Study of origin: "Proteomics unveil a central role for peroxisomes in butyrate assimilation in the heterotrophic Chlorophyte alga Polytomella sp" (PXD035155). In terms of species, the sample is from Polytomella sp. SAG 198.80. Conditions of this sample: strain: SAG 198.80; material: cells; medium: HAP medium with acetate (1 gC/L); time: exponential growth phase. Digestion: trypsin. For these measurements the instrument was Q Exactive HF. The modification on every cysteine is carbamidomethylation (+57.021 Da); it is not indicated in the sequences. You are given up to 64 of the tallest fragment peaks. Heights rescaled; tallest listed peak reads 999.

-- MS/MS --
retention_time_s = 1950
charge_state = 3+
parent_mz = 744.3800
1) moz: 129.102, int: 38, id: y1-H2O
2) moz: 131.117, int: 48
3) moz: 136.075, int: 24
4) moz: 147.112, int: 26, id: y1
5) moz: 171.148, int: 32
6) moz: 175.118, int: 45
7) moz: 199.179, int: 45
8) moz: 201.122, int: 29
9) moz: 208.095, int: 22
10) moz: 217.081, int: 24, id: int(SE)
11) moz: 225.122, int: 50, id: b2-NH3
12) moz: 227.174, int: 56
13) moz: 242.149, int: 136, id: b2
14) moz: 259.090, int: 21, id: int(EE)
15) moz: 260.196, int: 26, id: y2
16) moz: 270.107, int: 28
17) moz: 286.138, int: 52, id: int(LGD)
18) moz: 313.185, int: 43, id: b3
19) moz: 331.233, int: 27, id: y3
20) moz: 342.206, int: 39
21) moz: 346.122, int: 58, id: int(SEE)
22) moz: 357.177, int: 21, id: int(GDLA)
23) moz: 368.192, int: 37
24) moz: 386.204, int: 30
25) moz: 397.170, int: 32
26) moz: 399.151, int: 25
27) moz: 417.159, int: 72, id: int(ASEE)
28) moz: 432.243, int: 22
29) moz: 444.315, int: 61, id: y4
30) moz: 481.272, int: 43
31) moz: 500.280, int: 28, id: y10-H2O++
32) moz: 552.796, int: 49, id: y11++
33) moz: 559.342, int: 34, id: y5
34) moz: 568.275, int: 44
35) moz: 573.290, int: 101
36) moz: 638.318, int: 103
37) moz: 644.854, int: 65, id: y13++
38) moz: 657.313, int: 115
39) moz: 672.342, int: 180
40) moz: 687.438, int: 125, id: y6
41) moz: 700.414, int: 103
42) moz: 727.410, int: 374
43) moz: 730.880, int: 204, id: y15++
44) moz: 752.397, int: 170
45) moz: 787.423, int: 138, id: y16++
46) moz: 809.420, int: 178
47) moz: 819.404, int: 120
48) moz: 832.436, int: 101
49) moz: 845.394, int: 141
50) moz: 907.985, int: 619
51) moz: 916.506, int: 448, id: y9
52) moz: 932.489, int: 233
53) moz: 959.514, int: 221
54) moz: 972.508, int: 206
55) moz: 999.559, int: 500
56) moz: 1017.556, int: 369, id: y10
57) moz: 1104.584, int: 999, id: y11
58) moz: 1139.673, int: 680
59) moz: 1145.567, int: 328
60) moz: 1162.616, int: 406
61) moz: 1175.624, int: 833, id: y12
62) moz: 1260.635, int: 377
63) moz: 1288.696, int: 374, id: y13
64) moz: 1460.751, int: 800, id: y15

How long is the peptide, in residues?
Peptide length = 22 residues.

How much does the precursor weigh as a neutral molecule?
Applying (m/z − 1.00728) × 3 yields 2230.118 Da.

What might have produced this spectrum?
1) LQASEELGDLASTGGDKDLALK: high

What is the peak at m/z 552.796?
m/z 552.796 is identified as y11++, representing the last 11 residues (STGGDKDLALK), charge 2+.

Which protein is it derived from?
Clathrin heavy chain (PPAR00522_LOCUS12783, A0A7S0V4E8, Polytomella parva), residues 462 to 483.

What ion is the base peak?
The identity of the m/z 1104.584 peak is y11: the last 11 residues (STGGDKDLALK), charge 1+.